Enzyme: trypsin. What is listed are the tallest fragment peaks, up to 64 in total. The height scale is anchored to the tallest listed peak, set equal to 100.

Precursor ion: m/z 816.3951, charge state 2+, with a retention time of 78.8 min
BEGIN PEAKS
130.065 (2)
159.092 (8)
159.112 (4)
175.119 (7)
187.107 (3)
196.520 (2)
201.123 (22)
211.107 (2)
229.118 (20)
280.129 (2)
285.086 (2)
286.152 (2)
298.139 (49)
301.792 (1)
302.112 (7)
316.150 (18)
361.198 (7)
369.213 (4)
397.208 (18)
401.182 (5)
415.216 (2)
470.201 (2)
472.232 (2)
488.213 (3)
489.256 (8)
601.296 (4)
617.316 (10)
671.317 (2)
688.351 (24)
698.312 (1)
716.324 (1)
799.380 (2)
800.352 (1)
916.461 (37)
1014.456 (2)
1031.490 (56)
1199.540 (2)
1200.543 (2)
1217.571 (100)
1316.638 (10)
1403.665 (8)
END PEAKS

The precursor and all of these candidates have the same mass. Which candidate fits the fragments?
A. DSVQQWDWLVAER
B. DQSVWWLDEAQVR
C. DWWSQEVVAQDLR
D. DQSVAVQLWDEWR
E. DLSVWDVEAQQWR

The peptide is DLSVWDVEAQQWR (E).

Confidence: very strong, 99%
Fragment matches: 1217.571 [y9]; 1031.490 [y8]; 298.139 [b3-H2O]; 916.461 [y7]; 688.351 [y5]; 201.123 [a2]; 229.118 [b2]; 316.150 [b3]; 397.208 [b4-H2O]; 617.316 [y4]; 1316.638 [y10]; 1403.665 [y11]; 489.256 [y3]; 159.092 [imm W]; 361.198 [y2]; 302.112 [int. WD]; 175.119 [y1]; 401.182 [int. VWD]; 601.296 [b5]; 159.112 [int. SV-CO]; 488.213 [int. SVWD]; 187.107 [int. SV]; 1200.543 [y9-NH3]; 286.152 [int. VW]; 415.216 [b4]; 799.380 [y6-H2O]; 1014.456 [y8-NH3]; 472.232 [y3-NH3]; 211.107 [b2-H2O]; 698.312 [b6-H2O]; 716.324 [b6]